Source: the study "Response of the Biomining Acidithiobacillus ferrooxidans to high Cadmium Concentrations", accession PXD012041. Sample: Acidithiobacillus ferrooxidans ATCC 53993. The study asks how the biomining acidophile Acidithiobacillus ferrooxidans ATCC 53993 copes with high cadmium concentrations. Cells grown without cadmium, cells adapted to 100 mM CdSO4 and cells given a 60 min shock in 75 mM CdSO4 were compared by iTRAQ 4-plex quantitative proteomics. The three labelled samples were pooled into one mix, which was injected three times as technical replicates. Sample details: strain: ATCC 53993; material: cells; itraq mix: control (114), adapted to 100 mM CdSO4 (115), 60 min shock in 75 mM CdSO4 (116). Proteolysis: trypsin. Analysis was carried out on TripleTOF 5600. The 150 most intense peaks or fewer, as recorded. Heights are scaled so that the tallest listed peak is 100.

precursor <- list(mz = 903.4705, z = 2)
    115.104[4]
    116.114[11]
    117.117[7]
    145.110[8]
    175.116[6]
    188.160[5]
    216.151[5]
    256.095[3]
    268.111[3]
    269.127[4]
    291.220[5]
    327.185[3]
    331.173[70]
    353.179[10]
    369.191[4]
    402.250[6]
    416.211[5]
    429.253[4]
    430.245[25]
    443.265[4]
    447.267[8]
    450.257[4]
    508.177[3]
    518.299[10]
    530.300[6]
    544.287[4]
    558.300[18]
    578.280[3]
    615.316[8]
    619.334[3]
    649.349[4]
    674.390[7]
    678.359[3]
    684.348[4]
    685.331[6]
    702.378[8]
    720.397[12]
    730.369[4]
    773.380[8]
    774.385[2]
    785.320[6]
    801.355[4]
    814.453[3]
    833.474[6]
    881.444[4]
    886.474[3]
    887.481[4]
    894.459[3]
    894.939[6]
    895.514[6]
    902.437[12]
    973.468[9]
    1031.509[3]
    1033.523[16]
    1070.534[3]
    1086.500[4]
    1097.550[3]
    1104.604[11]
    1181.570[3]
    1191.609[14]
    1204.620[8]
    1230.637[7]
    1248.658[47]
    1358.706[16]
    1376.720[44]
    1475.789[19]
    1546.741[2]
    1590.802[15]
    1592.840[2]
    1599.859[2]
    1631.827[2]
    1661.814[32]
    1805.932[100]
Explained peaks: 115.104 (reporter), 116.114 (reporter), 117.117 (reporter), 145.110 (intact tag), 175.116 (y1), 216.151 (b1), 331.173 (b2), 402.250 (a3), 430.245 (b3), 518.299 (y4), 544.287 (y10-NH3^2+), 558.300 (b4), 615.316 (b5), 619.334 (y5), 684.348 (b6-H2O), 685.331 (b6-NH3), 702.378 (y6-H2O), 720.397 (y6), 773.380 (b7), 774.385 (b7 isotope), 833.474 (y7), 887.481 (y8-NH3), 894.459 (p-H2O^2+), 973.468 (b9), 1104.604 (y10), 1191.609 (y11), 1230.637 (y12-H2O), 1248.658 (y12), 1358.706 (y13-H2O), 1376.720 (y13), 1475.789 (y14), 1590.802 (y15), 1631.827 (b15), 1805.932 (p)
Candidate sequences:
* [+144.1021]-ADVQGSAEALTTTLER (prob. 99%)
Monoisotopic mass: 1804.9289 Da
Error: -1.3 ppm
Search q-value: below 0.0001
Source protein: Translation initiation factor IF-2 (infB, B7J4D4)
Organism: Acidithiobacillus ferrooxidans
Measured neutral mass: 1804.926 Da
Order not shown by the fragments: E8-A9, T13-E15